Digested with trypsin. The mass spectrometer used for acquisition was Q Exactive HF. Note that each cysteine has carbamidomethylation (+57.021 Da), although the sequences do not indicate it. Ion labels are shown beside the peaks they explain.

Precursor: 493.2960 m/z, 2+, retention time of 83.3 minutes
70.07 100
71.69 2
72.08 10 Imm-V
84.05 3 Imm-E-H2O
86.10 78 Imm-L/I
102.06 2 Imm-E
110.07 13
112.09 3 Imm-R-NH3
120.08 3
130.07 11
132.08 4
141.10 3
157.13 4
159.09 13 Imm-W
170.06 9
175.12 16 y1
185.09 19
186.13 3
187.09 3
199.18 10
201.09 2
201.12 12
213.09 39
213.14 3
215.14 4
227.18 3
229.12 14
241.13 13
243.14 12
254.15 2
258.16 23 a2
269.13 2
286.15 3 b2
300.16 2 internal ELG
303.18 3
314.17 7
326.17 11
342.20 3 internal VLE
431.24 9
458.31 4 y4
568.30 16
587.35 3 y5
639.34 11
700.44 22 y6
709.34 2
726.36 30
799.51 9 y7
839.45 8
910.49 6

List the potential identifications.
WVLELGLR (prob. 99%)

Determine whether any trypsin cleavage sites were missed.
None were missed.

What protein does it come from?
HSP90 family protein (F6W70_03250, A0AAD3X503, Microbacterium maritypicum), residues 332 to 339; it is shared, with other genes numbering 3.

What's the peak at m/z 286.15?
The ion observed at m/z 286.15 is b2. It represents the first 2 residues (WV), charge 1+.

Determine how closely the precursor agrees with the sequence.
Error +1.8 ppm vs. calculated m/z 493.2951.